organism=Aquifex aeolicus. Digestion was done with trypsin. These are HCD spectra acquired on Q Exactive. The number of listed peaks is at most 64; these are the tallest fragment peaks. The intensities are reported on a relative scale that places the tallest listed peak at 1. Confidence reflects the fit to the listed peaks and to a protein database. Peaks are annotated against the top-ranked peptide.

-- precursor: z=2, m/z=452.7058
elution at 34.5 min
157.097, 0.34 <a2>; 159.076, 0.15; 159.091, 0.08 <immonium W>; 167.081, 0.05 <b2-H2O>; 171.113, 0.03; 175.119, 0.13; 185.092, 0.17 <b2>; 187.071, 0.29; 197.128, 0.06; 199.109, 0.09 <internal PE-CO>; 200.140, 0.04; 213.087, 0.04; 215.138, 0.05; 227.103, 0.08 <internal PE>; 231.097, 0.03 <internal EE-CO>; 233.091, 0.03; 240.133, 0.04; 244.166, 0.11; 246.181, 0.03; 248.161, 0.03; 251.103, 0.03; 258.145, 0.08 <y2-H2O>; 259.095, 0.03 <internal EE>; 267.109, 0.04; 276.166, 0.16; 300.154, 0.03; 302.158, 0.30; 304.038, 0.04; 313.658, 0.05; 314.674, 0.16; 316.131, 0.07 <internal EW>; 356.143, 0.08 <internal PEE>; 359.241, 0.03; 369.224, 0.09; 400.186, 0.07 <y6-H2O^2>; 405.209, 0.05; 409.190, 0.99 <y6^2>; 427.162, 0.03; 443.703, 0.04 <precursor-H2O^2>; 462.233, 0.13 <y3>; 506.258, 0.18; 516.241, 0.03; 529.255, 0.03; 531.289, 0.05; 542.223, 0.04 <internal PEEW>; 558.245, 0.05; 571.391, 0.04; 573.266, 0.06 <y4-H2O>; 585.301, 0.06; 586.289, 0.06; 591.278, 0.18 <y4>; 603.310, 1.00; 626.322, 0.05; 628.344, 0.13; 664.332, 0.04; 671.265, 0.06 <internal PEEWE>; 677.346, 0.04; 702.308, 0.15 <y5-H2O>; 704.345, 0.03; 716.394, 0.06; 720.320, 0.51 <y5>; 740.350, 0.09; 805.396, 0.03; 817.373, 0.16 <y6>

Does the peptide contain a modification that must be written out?
None to report.

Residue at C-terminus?
K (lysine).

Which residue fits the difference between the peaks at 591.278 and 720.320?
Difference 129.042, in line with glutamate (E) (residue mass 129.043).

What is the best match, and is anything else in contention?
SPEEWEK, 95%